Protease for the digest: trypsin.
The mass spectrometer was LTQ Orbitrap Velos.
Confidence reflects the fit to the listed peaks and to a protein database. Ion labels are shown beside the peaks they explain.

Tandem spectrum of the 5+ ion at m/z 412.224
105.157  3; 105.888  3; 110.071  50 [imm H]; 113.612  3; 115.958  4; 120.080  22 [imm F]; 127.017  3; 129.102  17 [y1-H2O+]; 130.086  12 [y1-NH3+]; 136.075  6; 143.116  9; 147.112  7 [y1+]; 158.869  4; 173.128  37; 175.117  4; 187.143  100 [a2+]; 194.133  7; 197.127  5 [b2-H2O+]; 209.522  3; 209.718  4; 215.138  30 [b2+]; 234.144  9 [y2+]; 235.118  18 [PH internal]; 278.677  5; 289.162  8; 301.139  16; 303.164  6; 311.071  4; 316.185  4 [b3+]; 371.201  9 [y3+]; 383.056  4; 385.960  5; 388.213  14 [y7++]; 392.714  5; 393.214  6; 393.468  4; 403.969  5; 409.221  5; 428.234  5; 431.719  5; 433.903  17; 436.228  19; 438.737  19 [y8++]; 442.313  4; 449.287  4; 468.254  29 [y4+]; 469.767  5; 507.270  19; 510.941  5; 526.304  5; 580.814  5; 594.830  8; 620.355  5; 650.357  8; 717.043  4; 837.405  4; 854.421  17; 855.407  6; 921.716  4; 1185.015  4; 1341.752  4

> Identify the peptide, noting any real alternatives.
TITVNGPHFTITGLHPHSK
Estimated confidence: near certain, 99%